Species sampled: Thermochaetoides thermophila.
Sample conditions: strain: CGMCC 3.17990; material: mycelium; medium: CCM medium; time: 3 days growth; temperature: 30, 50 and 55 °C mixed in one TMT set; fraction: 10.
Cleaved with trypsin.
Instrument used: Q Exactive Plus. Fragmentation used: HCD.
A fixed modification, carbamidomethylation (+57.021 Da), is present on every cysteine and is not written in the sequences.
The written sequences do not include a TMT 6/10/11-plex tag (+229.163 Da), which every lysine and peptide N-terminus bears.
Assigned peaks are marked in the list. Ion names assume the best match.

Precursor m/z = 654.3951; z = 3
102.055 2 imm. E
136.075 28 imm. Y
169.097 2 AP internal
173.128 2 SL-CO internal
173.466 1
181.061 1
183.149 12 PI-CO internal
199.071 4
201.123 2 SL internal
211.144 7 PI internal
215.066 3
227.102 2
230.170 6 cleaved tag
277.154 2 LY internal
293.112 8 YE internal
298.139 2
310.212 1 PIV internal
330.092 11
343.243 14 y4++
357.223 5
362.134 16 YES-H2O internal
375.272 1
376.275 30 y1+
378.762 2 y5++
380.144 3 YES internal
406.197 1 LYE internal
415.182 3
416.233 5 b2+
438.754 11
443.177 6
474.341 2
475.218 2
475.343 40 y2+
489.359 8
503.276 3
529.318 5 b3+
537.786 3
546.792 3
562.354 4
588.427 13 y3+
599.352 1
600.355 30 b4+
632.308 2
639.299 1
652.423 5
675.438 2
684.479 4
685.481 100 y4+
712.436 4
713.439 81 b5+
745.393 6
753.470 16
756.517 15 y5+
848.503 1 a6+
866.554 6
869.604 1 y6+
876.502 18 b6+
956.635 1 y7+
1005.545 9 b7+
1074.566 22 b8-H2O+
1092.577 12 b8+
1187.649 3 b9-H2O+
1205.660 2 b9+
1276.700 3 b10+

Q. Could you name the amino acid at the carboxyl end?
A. The residue is lysine (K).

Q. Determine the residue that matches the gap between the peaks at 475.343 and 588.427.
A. The peaks are 113.084 apart, matching leucine or isoleucine (L/I) with residue mass 113.084.

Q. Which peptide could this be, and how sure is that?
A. ADIALYESLAPIVK
Conf.: confident, 99%
Close rivals: -